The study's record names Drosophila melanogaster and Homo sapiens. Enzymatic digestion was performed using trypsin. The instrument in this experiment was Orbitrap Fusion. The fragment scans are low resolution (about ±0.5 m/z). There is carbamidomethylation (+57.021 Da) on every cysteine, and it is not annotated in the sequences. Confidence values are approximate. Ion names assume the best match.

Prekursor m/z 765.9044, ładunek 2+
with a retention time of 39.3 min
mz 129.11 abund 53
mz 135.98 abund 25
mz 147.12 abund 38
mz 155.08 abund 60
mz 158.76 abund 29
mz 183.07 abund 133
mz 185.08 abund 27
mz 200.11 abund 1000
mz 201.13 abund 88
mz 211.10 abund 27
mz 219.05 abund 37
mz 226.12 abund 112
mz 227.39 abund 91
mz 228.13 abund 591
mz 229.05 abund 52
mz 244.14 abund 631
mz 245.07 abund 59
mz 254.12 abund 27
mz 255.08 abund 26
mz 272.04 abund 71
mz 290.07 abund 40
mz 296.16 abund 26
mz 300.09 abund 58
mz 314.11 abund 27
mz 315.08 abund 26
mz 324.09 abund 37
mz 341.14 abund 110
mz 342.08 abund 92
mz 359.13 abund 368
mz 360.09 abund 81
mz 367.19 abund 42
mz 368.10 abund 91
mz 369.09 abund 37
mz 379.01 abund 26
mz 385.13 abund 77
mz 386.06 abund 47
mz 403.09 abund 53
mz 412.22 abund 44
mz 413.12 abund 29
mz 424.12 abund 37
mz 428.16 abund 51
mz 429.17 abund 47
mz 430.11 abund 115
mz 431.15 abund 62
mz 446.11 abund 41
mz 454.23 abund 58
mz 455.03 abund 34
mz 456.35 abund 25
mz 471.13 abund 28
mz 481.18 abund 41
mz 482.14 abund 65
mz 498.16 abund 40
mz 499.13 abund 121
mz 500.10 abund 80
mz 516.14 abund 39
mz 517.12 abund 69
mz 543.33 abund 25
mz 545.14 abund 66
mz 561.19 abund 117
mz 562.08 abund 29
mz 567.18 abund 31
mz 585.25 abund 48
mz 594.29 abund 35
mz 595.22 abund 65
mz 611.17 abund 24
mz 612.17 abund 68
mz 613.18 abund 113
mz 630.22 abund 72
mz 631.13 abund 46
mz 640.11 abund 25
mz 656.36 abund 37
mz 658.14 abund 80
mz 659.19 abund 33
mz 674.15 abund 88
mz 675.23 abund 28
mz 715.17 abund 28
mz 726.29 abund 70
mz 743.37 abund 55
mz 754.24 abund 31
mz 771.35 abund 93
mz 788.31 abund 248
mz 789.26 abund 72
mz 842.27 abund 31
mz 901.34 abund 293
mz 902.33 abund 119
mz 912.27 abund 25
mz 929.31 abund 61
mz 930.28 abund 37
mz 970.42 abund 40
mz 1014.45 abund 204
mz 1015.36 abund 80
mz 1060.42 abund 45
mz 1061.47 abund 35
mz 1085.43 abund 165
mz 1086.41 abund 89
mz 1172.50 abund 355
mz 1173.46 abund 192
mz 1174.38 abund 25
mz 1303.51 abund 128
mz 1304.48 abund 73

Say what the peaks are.
* 147.12 = y1+
* 200.11 = a2+
* 211.10 = b2-NH3+
* 226.12 = y2-H2O+
* 228.13 = b2+
* 244.14 = y2+
* 341.14 = b3-H2O+ or y3-H2O+
* 359.13 = y3+
* 360.09 = y3+ 13C
* 428.16 = b4-H2O+
* 430.11 = y4+
* 446.11 = b4+
* 499.13 = b5-H2O+
* 517.12 = b5+
* 561.19 = y5+
* 562.08 = y5+ 13C
* 612.17 = b6-H2O+
* 613.18 = b6-NH3+
* 630.22 = b6+
* 674.15 = y6+
* 675.23 = y6+ 13C
* 726.29 = b7-NH3+
* 743.37 = b7+
* 771.35 = y7-NH3+
* 788.31 = y7+
* 789.26 = y7+ 13C
* 901.34 = y8+
* 902.33 = y8+ 13C
* 970.42 = b9+
* 1014.45 = y9+
* 1015.36 = y9+ 13C
* 1085.43 = y10+
* 1086.41 = y10+ 13C
* 1172.50 = y11+
* 1173.46 = y11+ 13C
* 1303.51 = y12+
* 1304.48 = y12+ 13C

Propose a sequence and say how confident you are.
NLMSALLNLMADPK
Confidence: 0.99

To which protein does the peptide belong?
Protein mini spindles (msps, Q9VEZ3, Drosophila melanogaster), residues 1693 to 1706.

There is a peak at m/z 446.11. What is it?
Assignment for m/z 446.11: b4+, i.e. the first 4 residues (NLMS), charge 1+.

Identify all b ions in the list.
b2, b4, b5, b6, b7 and b9.